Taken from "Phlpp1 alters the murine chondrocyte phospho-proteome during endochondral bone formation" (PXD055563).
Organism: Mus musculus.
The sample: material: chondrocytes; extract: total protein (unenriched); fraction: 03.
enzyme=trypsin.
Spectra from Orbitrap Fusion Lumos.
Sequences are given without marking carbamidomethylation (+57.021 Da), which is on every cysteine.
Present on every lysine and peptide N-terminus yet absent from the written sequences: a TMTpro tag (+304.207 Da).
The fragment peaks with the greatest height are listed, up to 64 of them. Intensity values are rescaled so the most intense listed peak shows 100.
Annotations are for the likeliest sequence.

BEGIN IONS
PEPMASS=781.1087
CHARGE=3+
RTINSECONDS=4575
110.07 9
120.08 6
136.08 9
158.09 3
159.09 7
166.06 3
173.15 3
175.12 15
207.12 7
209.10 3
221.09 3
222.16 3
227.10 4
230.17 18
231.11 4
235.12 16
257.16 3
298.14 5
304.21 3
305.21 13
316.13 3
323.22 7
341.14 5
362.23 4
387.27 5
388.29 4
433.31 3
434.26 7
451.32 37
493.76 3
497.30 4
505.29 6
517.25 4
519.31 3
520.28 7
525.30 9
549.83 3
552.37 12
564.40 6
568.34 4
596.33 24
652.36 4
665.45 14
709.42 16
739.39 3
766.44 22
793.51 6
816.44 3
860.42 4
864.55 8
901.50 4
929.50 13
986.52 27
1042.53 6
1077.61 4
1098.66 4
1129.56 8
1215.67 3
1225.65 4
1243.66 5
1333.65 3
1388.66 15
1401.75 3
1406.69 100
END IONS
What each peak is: 451.32 = y1 +K; 564.40 = y2 +I; 665.45 = y3 +T; 793.51 = y4 +Q; 864.55 = y5 +A; 1098.66 = y7 +PH; 549.83 = y7++; 362.23 = b1 +G; 525.30 = b2 +Y; 596.33 = b3 +A; 709.42 = b4 +I; 766.44 = b5 +G; 929.50 = b6 +Y; 986.52 = b7 +G; 1243.66 = b10 +IGS; 739.39 = b12++ +PH; 433.31 = y1-H2O; 1225.65 = b10-H2O; 497.30 = a2; 568.34 = a3; 901.50 = a6; 1215.67 = a10; 207.12 = int. PH-CO; 209.10 = int. HA; 221.09 = int. GY; 235.12 = int. PH; 110.07 = Imm-H; 136.08 = Imm-Y; 305.21 = cleaved tag
Match: GYAIGYGIGSPHAQTIK
Certainty: almost certain, 99%
PTMs: only the fixed ones; Chemical formula: C95[13C]14H171N23[15N]4O29; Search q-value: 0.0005; Organism: Mus musculus; Residues the ladder does not order: I8-S10, P11-H12